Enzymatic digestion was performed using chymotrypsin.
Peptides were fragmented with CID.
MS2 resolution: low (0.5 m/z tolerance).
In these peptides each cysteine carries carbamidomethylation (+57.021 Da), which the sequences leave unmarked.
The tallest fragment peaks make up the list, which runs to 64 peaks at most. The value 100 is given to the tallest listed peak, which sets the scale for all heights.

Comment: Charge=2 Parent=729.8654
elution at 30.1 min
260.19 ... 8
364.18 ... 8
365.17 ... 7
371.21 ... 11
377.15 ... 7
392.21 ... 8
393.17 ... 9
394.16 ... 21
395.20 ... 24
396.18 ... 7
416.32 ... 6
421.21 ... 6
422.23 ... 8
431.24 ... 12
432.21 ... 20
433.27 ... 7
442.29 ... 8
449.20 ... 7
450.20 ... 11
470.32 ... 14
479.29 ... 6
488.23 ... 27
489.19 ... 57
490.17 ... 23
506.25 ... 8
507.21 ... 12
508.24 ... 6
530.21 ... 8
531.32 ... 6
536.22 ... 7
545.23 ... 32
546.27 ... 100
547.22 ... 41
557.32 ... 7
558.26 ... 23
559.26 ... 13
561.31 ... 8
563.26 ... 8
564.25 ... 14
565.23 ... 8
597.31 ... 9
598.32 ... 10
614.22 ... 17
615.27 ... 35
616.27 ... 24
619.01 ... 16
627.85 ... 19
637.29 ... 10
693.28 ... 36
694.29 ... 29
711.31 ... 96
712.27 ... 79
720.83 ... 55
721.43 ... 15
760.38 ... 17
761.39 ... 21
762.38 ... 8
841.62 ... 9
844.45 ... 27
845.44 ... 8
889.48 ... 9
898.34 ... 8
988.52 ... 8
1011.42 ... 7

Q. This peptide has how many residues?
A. Residues: 13.

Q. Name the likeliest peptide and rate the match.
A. EKAASQPGELKDW
P(correct): 99%

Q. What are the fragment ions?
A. 561.31 -> y4; 844.45 -> y7; 530.21 -> y9^2+; 615.27 -> b6; 898.34 -> b9; 1011.42 -> b10; 431.24 -> y3-17; 470.32 -> b5-17; 597.31 -> b6-18; 598.32 -> b6-17; 720.83 -> precursor-18^2+; 845.44 -> y7 isotope

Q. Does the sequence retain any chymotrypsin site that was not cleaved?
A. 1 (after L10).

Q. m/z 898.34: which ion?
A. m/z 898.34 is labelled b9, which refers to the first 9 residues (EKAASQPGE), charge 1+.

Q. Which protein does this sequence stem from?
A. Carboxypeptidase E (CPE, P16870), residues 163 to 175.